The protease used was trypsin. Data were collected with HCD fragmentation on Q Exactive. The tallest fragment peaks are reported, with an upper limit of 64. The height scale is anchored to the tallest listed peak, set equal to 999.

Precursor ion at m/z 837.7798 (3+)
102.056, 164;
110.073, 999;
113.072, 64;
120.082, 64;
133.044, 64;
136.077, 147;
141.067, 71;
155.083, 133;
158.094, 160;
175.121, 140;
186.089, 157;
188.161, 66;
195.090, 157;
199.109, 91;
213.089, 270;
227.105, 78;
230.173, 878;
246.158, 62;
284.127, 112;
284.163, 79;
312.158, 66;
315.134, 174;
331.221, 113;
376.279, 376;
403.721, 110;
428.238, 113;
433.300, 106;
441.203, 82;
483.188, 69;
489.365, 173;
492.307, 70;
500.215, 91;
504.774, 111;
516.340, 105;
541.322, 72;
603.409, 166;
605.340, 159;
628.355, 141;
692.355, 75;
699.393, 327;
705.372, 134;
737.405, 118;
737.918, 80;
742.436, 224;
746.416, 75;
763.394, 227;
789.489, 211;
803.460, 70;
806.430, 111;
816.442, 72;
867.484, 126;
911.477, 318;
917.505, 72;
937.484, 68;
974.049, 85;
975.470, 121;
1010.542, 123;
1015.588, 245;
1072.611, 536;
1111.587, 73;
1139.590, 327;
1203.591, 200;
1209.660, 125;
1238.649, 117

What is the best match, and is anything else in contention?
[TMT6plex]-M[Oxidation]DISAPDVEVHGPEWNLK[TMT6plex] (confidence 99%)

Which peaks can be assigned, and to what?
102.056 Imm-E | 110.073 Imm-H | 230.173 tag ion | 284.127 internal APD | 312.158 internal PDV | 376.279 y1 | 428.238 b2-CH4SO | 441.203 internal PDVE | 489.365 y2 | 541.322 b3-CH4SO | 603.409 y3 | 605.340 y8(2+) | 628.355 b4-CH4SO | 692.355 b4 | 699.393 b5-CH4SO | 763.394 b5 | 789.489 y4 | 816.442 parent-CH4SO(3+) | 911.477 b7-CH4SO | 975.470 b7 | 1010.542 y16(2+) | 1015.588 y6 | 1072.611 y7 | 1139.590 b9-CH4SO | 1203.591 b9 | 1209.660 y8